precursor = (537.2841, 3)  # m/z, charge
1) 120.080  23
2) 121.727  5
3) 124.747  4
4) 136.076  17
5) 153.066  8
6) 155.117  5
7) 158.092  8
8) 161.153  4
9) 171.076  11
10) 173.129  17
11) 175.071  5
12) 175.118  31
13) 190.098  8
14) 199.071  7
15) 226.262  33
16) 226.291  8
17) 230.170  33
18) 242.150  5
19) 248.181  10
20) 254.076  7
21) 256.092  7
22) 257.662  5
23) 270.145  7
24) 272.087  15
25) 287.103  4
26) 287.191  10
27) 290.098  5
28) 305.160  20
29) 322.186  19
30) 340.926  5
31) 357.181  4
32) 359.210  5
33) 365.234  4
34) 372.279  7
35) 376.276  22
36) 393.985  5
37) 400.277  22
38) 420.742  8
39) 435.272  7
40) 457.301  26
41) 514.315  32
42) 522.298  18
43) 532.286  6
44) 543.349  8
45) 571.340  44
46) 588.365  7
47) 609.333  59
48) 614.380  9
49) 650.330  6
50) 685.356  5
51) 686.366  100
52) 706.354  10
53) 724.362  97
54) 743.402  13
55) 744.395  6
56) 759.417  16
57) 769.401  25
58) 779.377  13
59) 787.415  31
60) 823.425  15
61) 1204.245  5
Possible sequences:
1. [TMT6plex]-GLGGGDTVDSSIFR (99%)
Modified residues: a TMT 6/10/11-plex tag on the N-terminus; Theoretical neutral mass: 1608.8310 Da; Mass error: -0.4 ppm; Intensity explained: 69%; Backbone bonds with an ion: 13 of 13; Protein match: Signal-induced proliferation-associated 1-like protein 3 (SIPA1L3, O60292); Protein's organism: Homo sapiens
Labelled peaks:
1) 120.080  23 Imm-F
2) 121.727  5 unknown
3) 124.747  4 unknown
4) 136.076  17 unknown
5) 153.066  8 unknown
6) 155.117  5 unknown
7) 158.092  8 y1-NH3
8) 161.153  4 unknown
9) 171.076  11 unknown
10) 173.129  17 unknown
11) 175.071  5 internal-SS
12) 175.118  31 y1
13) 190.098  8 unknown
14) 199.071  7 unknown
15) 226.262  33 unknown
16) 226.291  8 unknown
17) 230.170  33 intact tag
18) 242.150  5 unknown
19) 248.181  10 unknown
20) 254.076  7 unknown
21) 256.092  7 unknown
22) 257.662  5 unknown
23) 270.145  7 unknown
24) 272.087  15 internal-DSS-H2O
25) 287.103  4 unknown
26) 287.191  10 b1
27) 290.098  5 internal-DSS
28) 305.160  20 y2-NH3
29) 322.186  19 y2
30) 340.926  5 unknown
31) 357.181  4 unknown
32) 359.210  5 unknown
33) 365.234  4 unknown
34) 372.279  7 a2
35) 376.276  22 unknown
36) 393.985  5 unknown
37) 400.277  22 b2
38) 420.742  8 unknown
39) 435.272  7 y3
40) 457.301  26 b3
41) 514.315  32 b4
42) 522.298  18 y4
43) 532.286  6 unknown
44) 543.349  8 unknown
45) 571.340  44 b5
46) 588.365  7 unknown
47) 609.333  59 y5
48) 614.380  9 unknown
49) 650.330  6 unknown
50) 685.356  5 unknown
51) 686.366  100 b6
52) 706.354  10 y6-H2O
53) 724.362  97 y6
54) 743.402  13 unknown
55) 744.395  6 unknown
56) 759.417  16 a7
57) 769.401  25 b7-H2O
58) 779.377  13 unknown
59) 787.415  31 b7
60) 823.425  15 y7
61) 1204.245  5 unknown

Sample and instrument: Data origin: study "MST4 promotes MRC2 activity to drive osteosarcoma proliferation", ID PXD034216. The sample analysed here came from Homo sapiens. The proteins were cleaved with trypsin. Peptides were fragmented with HCD and the spectra were recorded on Orbitrap Fusion.